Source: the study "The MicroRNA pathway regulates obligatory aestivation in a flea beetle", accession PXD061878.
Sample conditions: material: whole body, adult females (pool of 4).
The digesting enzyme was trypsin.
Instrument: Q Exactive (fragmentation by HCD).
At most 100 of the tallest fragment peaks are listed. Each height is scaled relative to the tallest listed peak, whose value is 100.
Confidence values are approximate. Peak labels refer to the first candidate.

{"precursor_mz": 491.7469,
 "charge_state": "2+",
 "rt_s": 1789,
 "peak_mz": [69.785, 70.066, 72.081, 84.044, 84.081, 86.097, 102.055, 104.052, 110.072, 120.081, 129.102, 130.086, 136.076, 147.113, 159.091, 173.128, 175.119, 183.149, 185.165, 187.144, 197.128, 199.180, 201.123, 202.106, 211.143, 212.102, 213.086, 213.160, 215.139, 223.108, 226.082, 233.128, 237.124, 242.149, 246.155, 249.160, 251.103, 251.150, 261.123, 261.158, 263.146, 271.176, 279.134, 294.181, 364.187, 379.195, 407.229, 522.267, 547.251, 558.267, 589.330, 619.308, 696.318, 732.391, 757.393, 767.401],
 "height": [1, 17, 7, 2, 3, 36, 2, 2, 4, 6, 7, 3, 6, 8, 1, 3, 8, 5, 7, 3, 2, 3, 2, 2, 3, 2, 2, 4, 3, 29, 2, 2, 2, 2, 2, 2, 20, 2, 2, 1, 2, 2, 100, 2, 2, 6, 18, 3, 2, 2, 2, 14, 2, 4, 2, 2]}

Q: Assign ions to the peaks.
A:
mz,ion
147.113,y1+ +K
407.229,y3+ +PY
619.308,y5+ +PD
732.391,y6+ +I
251.103,b2+ +SY
364.187,b3+ +I
129.102,y1-H2O+
130.086,y1-NH3+
223.108,a2+
183.149,int(IP-CO)
211.143,int(IP)
213.086,int(PD)
233.128,int(PY-CO)
261.123,int(PY)
70.066,P immonium
84.081,K-NH3 immonium
86.097,L/I immonium
136.076,Y immonium

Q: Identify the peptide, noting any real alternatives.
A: SYIPDPYK - 0.95

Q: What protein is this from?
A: oxaloacetate tautomerase (PSYICH_LOCUS383, A0A9P0G7P6), residues 131 to 138.

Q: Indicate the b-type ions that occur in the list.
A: b2 and b3.

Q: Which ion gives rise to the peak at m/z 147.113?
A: The peak at m/z 147.113 is assigned to y1+, which represents the last residue (K), charge 1+.